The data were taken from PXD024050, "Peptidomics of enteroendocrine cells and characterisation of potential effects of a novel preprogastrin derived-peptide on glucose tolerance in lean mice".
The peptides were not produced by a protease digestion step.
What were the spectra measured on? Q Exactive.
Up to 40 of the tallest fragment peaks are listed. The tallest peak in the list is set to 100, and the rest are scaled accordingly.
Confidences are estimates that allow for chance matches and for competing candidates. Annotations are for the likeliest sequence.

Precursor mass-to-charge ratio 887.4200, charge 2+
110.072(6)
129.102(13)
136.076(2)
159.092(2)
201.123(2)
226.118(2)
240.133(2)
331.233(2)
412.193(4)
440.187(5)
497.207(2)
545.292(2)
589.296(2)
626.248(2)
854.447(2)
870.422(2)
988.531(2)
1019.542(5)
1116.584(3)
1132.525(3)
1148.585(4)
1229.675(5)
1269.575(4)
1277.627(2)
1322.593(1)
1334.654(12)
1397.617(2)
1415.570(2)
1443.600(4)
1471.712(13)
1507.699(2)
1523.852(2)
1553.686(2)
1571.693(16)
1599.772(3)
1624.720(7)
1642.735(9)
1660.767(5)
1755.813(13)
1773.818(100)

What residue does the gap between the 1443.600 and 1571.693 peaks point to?
With a residue mass of 128.095, lysine (K) matches the gap of 128.093.

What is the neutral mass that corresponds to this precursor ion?
1772.825 Da, which is the difference m/z − 1.00728 multiplied by 2.

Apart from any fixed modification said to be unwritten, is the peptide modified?
No modifications to list.

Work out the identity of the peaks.
331.233 = y3 +KAL, 1019.542 = y9, 1148.585 = y10 +E, 1277.627 = y11 +E, 1334.654 = y12 +G, 1471.712 = y13 +H, 1599.772 = y15 +GA, 440.187 = b5, 497.207 = b6 +G, 626.248 = b7 +E, 1443.600 = b14, 1571.693 = b15 +K, 1642.735 = b16 +A, 1553.686 = b15-H2O, 1624.720 = b16-H2O, 412.193 = a5, 1773.818 = precursor, 110.072 = immonium H, 159.092 = immonium W

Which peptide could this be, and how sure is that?
SSGAHGEEGSARMWKAL, confident, 99%

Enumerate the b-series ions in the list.
b5, b6, b7, b14, b15 and b16.

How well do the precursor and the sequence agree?
The deviation from the calculated m/z of 887.4205 is -0.5 ppm.